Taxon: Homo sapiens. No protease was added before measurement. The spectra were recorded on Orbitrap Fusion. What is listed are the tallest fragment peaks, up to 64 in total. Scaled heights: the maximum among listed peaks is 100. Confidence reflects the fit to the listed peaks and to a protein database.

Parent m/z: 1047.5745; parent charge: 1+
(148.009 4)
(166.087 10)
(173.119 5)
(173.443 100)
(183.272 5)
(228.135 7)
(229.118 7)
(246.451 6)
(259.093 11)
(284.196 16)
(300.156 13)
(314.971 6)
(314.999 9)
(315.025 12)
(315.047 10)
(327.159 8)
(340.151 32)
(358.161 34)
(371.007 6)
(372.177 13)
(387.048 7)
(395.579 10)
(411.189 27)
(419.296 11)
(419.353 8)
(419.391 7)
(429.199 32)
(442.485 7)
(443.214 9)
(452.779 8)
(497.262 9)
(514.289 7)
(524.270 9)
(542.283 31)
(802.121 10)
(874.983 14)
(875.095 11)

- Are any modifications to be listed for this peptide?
  Negative.

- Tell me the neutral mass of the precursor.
  Using (m/z − 1.00728) × 1, the mass is 1046.567 Da.

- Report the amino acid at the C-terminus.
  It is phenylalanine (F).

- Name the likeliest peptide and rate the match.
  {"EEVALVQLF": "near certain"}

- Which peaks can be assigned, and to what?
  166.09 y1; 259.09 b2; 284.20 internal-VAL; 300.16 internal-EVA; 358.16 b3; 411.19 b4-H2O; 429.20 b4; 514.29 a5; 524.27 b5-H2O; 542.28 b5

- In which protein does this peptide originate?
  V-type proton ATPase 116 kDa subunit a 3 (TCIRG1, Q13488), residues 8 to 16.

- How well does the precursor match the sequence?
  The expected m/z is 1047.5721, making the error +2.3 ppm.

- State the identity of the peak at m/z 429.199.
  The peak at m/z 429.199 comes from b4, that is, the first 4 residues (EEVA), charge 1+.

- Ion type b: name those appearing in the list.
  b2, b3, b4 and b5.